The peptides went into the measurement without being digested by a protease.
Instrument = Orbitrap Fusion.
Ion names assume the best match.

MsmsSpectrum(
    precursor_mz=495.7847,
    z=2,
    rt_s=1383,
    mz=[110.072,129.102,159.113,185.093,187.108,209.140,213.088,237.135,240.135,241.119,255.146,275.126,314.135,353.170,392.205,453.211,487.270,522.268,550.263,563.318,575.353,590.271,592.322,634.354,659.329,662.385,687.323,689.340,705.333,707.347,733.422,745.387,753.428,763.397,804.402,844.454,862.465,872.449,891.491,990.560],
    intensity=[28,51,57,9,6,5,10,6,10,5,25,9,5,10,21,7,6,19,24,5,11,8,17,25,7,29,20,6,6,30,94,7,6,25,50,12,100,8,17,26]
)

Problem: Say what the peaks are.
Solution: y5 at 575.353 | y6 at 662.385 | y7 at 733.422 | y8 at 862.465 | y8-H2O at 844.454 | b2-H2O at 240.135 | b2-NH3 at 241.119 | prec-NH3++ at 487.270 | prec at 990.560

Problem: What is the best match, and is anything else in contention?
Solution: KEASTTVRV (confidence 99%)

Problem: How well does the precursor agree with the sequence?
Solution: The error is +4.3 ppm relative to the theoretical m/z of 495.7826.

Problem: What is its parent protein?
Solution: BOS complex subunit NOMO1 (NOMO1, Q15155), residues 193 to 201; number of other genes with the same peptide: 2.

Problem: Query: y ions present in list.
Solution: y5, y6, y7 and y8.

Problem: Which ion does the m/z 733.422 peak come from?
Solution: The ion y7 accounts for m/z 733.422: the last 7 residues (ASTTVRV), charge 1+.